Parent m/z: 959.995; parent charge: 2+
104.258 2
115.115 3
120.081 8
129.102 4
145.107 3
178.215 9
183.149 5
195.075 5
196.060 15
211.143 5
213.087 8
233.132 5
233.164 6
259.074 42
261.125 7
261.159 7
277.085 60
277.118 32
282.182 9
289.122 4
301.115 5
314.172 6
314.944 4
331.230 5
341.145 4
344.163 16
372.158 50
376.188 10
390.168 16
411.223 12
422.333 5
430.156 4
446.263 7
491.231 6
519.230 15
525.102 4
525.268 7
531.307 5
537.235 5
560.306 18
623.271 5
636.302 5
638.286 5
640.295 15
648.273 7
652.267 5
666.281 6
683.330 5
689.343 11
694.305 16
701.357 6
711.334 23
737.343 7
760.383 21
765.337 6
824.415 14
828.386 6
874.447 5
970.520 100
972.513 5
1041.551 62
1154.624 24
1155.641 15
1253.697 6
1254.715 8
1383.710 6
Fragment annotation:
m/z 120.081: immonium F
m/z 129.102: y1-H2O
m/z 183.149: int. PL-CO
m/z 211.143: int. PL
m/z 213.087: b2-CH4SO
m/z 233.132: int. M[Oxidation]I-CO
m/z 233.164: int. IF-CO
m/z 259.074: b2-H2O
m/z 261.125: int. M[Oxidation]I
m/z 261.159: int. IF
m/z 277.085: b2
m/z 277.118: int. FE
m/z 282.182: int. LAP
m/z 301.115: int. NDA
m/z 314.172: int. LAE
m/z 331.230: y3
m/z 372.158: b3-H2O
m/z 390.168: b3
m/z 411.223: int. PLAE
m/z 430.156: int. AEND
m/z 446.263: y4
m/z 519.230: b4-H2O
m/z 525.268: int. PLAEN
m/z 537.235: b4
m/z 560.306: y5
m/z 638.286: a5
m/z 640.295: int. PLAEND
m/z 648.273: b5-H2O
m/z 666.281: b5
m/z 689.343: y6
m/z 760.383: y7
m/z 765.337: b6
m/z 970.520: y9
m/z 1041.551: y10
m/z 1154.624: y11
m/z 1253.697: y12
Ranked matches:
1) EM[Oxidation]IFEVLAPLAENDAIK (99%)
Modifications: oxidation on M2
Molecular formula: C86H139N19O28S
Calculated mass: 1917.9758 Da
Matched intensity: 73%
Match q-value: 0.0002
Neutral mass: 1917.975 Da
Residues whose order the peaks leave open: E1-M2, P9-L10, A15-K17

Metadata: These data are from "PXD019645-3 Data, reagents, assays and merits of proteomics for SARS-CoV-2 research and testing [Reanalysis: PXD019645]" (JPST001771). The sample was digested using trypsin. Instrument of acquisition: Orbitrap Fusion Lumos.